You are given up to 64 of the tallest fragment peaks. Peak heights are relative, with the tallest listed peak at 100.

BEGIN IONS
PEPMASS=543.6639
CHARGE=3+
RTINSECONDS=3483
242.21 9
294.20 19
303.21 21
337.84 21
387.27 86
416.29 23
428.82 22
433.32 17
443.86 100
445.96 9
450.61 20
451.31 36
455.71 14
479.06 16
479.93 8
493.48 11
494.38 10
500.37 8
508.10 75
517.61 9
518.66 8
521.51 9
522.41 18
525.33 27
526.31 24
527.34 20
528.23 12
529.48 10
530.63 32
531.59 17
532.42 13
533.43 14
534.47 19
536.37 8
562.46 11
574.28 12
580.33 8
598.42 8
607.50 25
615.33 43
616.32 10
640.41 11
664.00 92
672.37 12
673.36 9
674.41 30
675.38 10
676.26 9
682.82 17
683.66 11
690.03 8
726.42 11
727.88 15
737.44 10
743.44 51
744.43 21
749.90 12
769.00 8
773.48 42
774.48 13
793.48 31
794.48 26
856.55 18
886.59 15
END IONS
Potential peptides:
1. [+304.2071]-QIQVLQAQLQR (0.99)
Mods: a TMTpro tag on the N-terminus | Calculated monoisotopic mass: 1627.9694 Da | Intensity explained: 53% | Source protein: Sarcolemmal membrane-associated protein (SLMAP, Q14BN4) | Organism: Homo sapiens
Peak identities: 303.21 y2, 387.27 b4(2+), 416.29 y3, 428.82 y7(2+), 433.32 b1, 443.86 b5(2+), 508.10 b6(2+), 607.50 b8(2+), 615.33 y5, 616.32 y5 13C, 664.00 b9(2+), 674.41 b3, 675.38 b3 13C, 727.88 b10(2+), 743.44 y6, 744.43 y6 13C, 773.48 b4, 774.48 b4 13C, 856.55 y7, 886.59 b5

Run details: The analysed material came from Homo sapiens. Conditions of this sample: material: retina (macular punch inferior to fovea); mixed in multiplex: post-mortem interval 12 h and 18 h, 7 donors; fraction: high pH fraction 28% acetonitrile. Digestion enzyme: trypsin. Note that the data were acquired on Orbitrap Eclipse with CID fragmentation. Low-resolution MS/MS; allow 0.5 m/z on fragment masses.